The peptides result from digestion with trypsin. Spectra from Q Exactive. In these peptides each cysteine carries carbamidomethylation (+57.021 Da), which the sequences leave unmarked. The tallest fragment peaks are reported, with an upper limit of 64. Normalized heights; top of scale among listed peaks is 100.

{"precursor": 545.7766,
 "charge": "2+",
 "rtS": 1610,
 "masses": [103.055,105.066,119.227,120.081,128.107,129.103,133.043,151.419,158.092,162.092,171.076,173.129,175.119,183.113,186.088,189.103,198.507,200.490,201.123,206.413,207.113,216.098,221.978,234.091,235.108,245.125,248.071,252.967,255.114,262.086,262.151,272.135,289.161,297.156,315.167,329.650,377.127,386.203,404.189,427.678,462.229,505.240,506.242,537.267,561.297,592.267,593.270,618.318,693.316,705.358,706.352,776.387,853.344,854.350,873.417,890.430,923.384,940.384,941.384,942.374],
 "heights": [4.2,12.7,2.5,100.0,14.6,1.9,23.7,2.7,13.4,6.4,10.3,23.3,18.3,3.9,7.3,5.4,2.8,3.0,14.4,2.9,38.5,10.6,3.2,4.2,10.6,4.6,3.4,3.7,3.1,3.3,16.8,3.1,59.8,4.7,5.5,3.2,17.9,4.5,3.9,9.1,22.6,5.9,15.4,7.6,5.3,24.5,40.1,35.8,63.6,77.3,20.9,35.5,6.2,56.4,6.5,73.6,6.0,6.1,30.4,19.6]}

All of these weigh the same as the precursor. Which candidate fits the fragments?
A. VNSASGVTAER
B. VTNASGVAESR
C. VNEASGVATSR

B, VTNASGVAESR. Number of matched b and y ions: 1 for A, 11 for B and 2 for C.

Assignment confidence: 99%
Fragment ions:
158.092,y(1)-17
173.129,a(2)
175.119,y(1)
183.113,b(2)-18
201.123,b(2)
216.098,int ASG
245.125,y(2)-17
262.151,y(2)
297.156,b(3)-18
315.167,b(3)
386.203,b(4)
462.229,y(4)
537.267,precursor-17^2+
561.297,y(5)
618.318,y(6)
705.358,y(7)
776.387,y(8)
873.417,y(9)-17
890.430,y(9)
Probable second peptide in the scan: FSCTSTDNR/2 at m/z 544.23, with b(2) 235.108, y(2) 289.161, y(3) 404.189, y(5) 592.267, y(6) 693.316, y(7) 853.344, y(8) 940.384